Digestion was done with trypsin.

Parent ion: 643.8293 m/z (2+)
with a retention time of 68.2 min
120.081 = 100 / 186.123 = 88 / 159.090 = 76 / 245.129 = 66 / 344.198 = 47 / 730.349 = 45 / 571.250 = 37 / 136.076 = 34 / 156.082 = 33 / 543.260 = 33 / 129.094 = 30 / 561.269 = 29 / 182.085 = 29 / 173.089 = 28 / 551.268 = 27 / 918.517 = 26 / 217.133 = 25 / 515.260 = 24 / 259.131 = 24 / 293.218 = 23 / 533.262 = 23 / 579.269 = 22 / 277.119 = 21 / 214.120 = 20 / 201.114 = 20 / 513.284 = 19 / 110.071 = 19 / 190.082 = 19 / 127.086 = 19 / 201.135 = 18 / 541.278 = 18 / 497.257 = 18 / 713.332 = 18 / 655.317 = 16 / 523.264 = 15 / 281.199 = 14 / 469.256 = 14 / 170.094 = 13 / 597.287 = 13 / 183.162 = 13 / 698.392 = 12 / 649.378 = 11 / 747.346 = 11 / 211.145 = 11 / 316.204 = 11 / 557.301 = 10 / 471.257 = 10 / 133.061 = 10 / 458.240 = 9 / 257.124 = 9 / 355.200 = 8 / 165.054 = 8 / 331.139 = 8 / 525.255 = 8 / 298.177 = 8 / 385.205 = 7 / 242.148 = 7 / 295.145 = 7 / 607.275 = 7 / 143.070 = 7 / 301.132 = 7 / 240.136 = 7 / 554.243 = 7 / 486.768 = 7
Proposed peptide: NVPFVPISGWNG (prob. 50%) or anything else (prob. 50%)
Neutral mass: 1285.644 Da
Fragment annotation:
m/z 120.081: F immonium
m/z 159.090: W immonium
m/z 186.123: a2
m/z 190.082: y2
m/z 214.120: b2
m/z 298.177: internal PIS
m/z 331.139: internal SGW
m/z 344.198: internal VPF
m/z 355.200: internal PISG
m/z 458.240: b4
m/z 541.278: internal PISGW
m/z 557.301: b5
m/z 655.317: internal PISGWN
m/z 713.332: y7-NH3
m/z 730.349: y7